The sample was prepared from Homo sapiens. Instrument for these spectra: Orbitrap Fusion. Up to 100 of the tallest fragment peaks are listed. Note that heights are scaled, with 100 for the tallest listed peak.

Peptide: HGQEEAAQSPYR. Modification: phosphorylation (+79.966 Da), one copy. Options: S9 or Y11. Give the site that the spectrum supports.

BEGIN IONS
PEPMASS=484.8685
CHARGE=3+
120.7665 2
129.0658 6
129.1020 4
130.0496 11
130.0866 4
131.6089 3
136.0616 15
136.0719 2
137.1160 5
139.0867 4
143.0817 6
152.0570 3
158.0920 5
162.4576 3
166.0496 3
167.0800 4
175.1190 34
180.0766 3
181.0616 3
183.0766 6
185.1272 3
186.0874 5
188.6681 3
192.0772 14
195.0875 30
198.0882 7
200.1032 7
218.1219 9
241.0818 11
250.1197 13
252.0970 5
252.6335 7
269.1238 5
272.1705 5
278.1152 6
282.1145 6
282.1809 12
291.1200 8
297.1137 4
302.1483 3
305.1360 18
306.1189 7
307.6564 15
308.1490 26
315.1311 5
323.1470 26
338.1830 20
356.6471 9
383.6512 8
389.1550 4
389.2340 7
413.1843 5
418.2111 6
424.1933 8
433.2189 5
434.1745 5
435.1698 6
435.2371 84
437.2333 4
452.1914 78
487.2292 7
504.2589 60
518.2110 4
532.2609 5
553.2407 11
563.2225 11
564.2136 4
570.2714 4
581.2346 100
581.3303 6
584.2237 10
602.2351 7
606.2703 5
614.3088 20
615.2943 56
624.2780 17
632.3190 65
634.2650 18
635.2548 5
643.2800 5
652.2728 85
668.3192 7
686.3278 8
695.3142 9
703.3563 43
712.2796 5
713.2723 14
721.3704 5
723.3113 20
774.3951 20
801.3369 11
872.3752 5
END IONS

ion(s): y(3)(2+) at 218.1219, y(2) at 338.1830 and y(3) at 435.2371 | fits: S9 | does not fit: Y11. The location is S9: HGQEEAAQS(+79.97)PYR.

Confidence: 99%
Identified fragments:
175.1190 → y(1)
338.1830 → y(2)
435.2371 → y(3)
218.1219 → y(3)(2+)
602.2351 → y(4)
801.3369 → y(6)
872.3752 → y(7)
195.0875 → b(2)
323.1470 → b(3)
452.1914 → b(4)
581.2346 → b(5)
291.1200 → b(5)(2+)
652.2728 → b(6)
723.3113 → b(7)
158.0920 → y(1)-NH3
418.2111 → y(3)-NH3
504.2589 → y(4)-H3PO4
584.2237 → y(4)-H2O
252.6335 → y(4)-H3PO4(2+)
632.3190 → y(5)-H3PO4
712.2796 → y(5)-H2O
713.2723 → y(5)-NH3
356.6471 → y(5)-H2O(2+)
703.3563 → y(6)-H3PO4
774.3951 → y(7)-H3PO4
305.1360 → b(3)-H2O
306.1189 → b(3)-NH3
434.1745 → b(4)-H2O
435.1698 → b(4)-NH3
563.2225 → b(5)-H2O
564.2136 → b(5)-NH3
282.1145 → b(5)-H2O(2+)
634.2650 → b(6)-H2O
424.1933 → a(4)
553.2407 → a(5)
624.2780 → a(6)
695.3142 → a(7)
143.0817 → int(AA)
186.0874 → int(GQ)
200.1032 → int(AQ)
315.1311 → int(GQE)